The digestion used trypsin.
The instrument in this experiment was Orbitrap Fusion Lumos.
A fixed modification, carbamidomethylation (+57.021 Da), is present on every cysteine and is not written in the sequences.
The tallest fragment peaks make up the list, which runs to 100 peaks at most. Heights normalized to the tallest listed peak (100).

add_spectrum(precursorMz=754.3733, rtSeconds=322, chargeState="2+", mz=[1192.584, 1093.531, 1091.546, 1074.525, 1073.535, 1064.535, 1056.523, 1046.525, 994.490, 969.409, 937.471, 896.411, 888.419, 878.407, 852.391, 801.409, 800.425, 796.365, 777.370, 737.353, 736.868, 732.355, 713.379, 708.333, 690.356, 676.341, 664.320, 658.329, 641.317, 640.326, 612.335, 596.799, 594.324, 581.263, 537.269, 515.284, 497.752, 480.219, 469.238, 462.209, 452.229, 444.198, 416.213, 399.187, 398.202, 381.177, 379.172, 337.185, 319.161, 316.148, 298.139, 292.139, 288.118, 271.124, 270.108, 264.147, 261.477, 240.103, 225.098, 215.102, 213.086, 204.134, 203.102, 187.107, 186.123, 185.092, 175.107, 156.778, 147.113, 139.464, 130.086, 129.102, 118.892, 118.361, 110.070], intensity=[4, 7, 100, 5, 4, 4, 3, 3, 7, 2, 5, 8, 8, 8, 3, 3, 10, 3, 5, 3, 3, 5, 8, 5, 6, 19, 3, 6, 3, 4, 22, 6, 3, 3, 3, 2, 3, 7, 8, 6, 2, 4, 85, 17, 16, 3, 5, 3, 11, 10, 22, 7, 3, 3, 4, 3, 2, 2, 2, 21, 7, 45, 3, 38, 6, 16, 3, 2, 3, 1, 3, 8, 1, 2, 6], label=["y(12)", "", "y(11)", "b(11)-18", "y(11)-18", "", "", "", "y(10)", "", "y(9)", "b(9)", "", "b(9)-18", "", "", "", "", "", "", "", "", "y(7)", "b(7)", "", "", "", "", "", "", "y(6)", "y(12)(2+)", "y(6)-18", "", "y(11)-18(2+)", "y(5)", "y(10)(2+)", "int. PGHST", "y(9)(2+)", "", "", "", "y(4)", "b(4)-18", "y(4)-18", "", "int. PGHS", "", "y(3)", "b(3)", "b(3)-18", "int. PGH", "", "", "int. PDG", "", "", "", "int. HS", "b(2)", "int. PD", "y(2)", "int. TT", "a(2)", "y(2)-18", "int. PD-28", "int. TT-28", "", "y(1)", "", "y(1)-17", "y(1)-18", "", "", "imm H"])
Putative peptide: DVTTPGHSTPVPDGK
Assignment confidence: near certain
Elemental formula: C64H102N18O24 | Precursor error: +0.4 ppm | Backbone bonds with an ion: 13 of 14 | Neutral mass: 1506.732 Da